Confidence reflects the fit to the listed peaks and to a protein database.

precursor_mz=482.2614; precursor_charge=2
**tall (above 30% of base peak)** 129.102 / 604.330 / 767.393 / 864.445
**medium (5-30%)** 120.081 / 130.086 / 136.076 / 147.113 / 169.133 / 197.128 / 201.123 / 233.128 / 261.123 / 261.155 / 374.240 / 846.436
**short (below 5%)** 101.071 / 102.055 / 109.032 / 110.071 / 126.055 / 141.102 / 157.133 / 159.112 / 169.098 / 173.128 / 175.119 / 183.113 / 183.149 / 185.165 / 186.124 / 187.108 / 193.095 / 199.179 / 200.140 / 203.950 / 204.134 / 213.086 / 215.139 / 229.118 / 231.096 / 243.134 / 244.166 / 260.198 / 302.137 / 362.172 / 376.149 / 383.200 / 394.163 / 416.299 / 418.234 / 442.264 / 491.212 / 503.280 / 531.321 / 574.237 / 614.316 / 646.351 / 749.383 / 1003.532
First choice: VPYTELGGK
Confidence in the match: 99%
Formula: C44H70N10O14; Monoisotopic mass: 962.5073 Da; Mass error: +1.0 ppm; Explained intensity: 85%; Species: Danio rerio; Precursor neutral mass: 962.508 Da; Order not shown by the fragments: none
Peak annotations:
ion	m/z
imm E	102.055
y1-H2O	129.102
y1-NH3	130.086
imm Y	136.076
y1	147.113
a2	169.133
y2-H2O	186.124
y2-NH3	187.108
b2	197.128
y2	204.134
int TE-H2O	213.086
int EL-CO	215.139
int TE	231.096
int PY-CO	233.128
int EL	243.134
int PY	261.123
y3	261.155
int PYT	362.172
y4	374.240
int YTE-H2O	376.149
int YTE	394.163
int PYTE	491.212
y5	503.280
y6	604.330
y7-H2O	749.383
y7	767.393
y8-H2O	846.436
y8	864.445

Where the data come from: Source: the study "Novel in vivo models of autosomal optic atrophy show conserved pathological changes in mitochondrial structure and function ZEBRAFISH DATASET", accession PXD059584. Species of origin: Danio rerio. Sample conditions: material: larval heads. The digestion used trypsin. Data acquired on Q Exactive. These are deconvoluted peaks, so an ion of higher charge, the precursor included, can appear at its 1+ m/z.